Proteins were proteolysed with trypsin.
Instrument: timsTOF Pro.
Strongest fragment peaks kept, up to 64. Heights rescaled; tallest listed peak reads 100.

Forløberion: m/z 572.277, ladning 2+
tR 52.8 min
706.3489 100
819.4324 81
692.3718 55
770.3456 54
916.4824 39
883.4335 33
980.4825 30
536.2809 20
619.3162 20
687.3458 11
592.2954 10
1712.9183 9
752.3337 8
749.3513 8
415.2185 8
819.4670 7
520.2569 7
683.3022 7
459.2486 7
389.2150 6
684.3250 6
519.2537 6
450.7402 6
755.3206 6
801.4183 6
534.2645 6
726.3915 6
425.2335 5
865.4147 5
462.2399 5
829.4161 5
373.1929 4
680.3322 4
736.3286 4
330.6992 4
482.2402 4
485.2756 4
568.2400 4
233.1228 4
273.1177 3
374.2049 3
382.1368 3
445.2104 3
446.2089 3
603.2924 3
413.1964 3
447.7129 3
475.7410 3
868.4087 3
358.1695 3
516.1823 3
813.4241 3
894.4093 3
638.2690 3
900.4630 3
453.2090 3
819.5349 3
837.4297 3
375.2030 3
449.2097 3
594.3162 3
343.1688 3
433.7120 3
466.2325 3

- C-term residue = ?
  Arginine, i.e. R.

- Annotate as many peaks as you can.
  706.35 y6-CH4SO | 819.43 y7-CH4SO | 770.35 y6 | 916.48 y8-CH4SO | 883.43 y7 | 980.48 y8 | 536.28 y4 | 619.32 y5-CH4SO | 752.33 y6-H2O | 389.22 y3 | 519.25 y4-NH3 | 865.41 y7-H2O | 482.24 y8-NH3++ | 273.12 y2-NH3 | 374.20 b3 | 445.21 int(PLSM(ox)) | 433.71 y7-NH3++

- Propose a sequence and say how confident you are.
  #1 YPLSM(ox)FVDR 99%

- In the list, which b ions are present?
  b3.

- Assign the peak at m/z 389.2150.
  Ion: y3. m/z: 389.2150. Corresponds to the last 3 residues (VDR), charge 1+.